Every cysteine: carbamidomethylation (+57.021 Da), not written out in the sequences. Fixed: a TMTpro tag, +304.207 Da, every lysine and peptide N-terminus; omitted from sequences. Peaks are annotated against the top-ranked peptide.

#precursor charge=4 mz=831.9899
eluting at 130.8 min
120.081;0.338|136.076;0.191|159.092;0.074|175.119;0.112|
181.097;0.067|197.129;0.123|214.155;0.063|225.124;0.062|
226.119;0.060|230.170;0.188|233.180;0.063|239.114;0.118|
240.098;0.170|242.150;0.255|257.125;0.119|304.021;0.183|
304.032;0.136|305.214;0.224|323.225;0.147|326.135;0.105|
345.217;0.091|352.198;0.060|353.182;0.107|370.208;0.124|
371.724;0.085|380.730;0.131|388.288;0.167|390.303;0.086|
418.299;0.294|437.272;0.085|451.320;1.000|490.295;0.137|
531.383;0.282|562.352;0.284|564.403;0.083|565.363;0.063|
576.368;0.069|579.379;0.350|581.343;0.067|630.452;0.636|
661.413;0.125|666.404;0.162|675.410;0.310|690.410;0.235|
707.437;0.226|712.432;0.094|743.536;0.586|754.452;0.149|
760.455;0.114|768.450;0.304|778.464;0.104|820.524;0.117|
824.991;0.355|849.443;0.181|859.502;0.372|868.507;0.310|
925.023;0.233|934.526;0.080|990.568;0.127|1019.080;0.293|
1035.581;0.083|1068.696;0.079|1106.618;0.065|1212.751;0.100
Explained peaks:
imm. W	159.092
internal-IQ-CO	214.155
internal-IQ	242.150
internal-QQ	257.125
whole tag	305.214
internal-IQQ	370.208
a1	390.303
b1	418.299
y1	451.320
b2	531.383
y2-NH3	562.352
y2	579.379
b3	630.452
b10-H2O^2	666.404
b10^2	675.410
y3-NH3	690.410
y3	707.437
b4	743.536
b11^2	768.450
y4	820.524
b12^2	824.991
b13-H2O^2	859.502
b13^2	868.507
b14-H2O^2	925.023
b15^2	990.568
b16^2	1019.080
b7	1068.696
b9	1212.751
Proposed sequence: LLVIPIDGSHWLSMLGVIQQLQQK
P(correct): 0.99
Other candidates: none
Modifications: only the fixed ones
Explained intensity: 64%
Bonds covered: 16 of 23
Source protein: UDP-glucuronosyltransferase 1A1 (Ugt1a1, Q64550)
Residues: 32-55

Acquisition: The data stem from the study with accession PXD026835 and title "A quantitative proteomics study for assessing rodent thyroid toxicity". Sample source (organism): Rattus norvegicus. Sample details: strain: Wistar (RjHan:WI), male; material: liver; fraction: 1. The peptides result from digestion with trypsin. The measurements used Q Exactive HF as the mass spectrometer and HCD for fragmentation.